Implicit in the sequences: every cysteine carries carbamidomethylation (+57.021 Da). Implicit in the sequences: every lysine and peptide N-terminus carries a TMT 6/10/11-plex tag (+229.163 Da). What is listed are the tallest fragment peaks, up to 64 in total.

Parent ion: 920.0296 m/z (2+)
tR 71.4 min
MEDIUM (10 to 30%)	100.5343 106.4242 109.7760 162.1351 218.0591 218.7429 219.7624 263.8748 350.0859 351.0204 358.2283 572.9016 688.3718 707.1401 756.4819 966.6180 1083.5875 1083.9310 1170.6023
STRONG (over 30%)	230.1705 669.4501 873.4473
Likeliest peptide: QLGCGQPLSPPVK
Probability: 90%
Formula: C76[13C]8H141N19[15N]2O22S | Backbone bonds with an ion: 5 of 12 | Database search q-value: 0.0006 | Source protein: SRCR domain-containing protein (PRSS12, A0ABI7X0T3) | Position in protein: 439-451 | Neutral mass: 1838.045 Da
Assignments: 218.0591 [internal GC], 230.1705 [whole tag], 358.2283 [b1], 669.4501 [y4], 688.3718 [b4], 756.4819 [y5], 873.4473 [b6], 966.6180 [y7], 1083.5875 [b8], 1170.6023 [b9]

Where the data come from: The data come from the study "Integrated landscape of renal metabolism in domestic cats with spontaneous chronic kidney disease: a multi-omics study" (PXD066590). Sample origin: Felis catus. Conditions of this sample: material: kidney medulla. For digestion, trypsin was used. Instrument: Orbitrap Fusion Lumos.